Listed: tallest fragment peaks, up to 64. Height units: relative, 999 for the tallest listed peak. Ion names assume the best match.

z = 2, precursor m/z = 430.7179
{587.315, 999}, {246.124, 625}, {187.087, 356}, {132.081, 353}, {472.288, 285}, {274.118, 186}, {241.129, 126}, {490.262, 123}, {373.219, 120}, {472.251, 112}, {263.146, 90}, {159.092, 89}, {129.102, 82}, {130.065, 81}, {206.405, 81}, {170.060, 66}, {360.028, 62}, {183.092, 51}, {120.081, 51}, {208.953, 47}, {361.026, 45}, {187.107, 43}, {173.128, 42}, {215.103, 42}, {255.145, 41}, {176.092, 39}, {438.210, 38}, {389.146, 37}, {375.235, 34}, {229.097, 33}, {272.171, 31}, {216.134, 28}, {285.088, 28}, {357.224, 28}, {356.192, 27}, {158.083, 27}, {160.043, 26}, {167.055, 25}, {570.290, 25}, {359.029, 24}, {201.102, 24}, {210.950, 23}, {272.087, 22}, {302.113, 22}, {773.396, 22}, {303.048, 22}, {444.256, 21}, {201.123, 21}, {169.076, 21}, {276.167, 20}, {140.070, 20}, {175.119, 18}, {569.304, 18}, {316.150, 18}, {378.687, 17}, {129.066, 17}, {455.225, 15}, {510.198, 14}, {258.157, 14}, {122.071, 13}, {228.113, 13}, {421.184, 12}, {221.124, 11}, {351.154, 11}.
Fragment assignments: 272.171 (y2 +RP); 373.219 (y3 +T); 472.288 (y4 +V); 587.315 (y5 +D); 773.396 (y6 +W); 274.118 (b2 +SW); 389.146 (b3 +D); 255.145 (y2-17); 356.192 (y3-17); 569.304 (y5-18); 570.290 (y5-17); 378.687 (y6-17^2); 246.124 (a2); 173.128 (internal VT-28); 187.107 (internal DV-28); 201.123 (internal VT); 215.103 (internal DV); 258.157 (internal TR); 302.113 (internal WD); 316.150 (internal DVT); 357.224 (internal VTR); 472.251 (internal DVTR); 159.092 (imm(W))
Proposed peptide: SWDVTRP
Confidence: 0.99
Modifications: none; Monoisotopic mass: 859.4188 Da; Error: +2.8 ppm; Explained intensity: 56%; Cleavages seen: 5 of 6; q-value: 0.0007; Protein match: Growth/differentiation factor 15 (GDF15, Q99988); Observed mass: 859.421 Da; Order not shown by the fragments: R6-P7

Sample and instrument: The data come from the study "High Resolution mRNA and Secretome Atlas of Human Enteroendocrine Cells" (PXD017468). The sample material stems from Homo sapiens. Sample conditions: material: organoid conditioned medium; treatment: forskolin; dose: 10 µM; time: 24 h secretion after 5 days differentiation; extract: 10 kDa filtrate, endogenous peptides. Proteins were cut into peptides with trypsin. The instrument was Q Exactive HF, and the fragmentation method was HCD.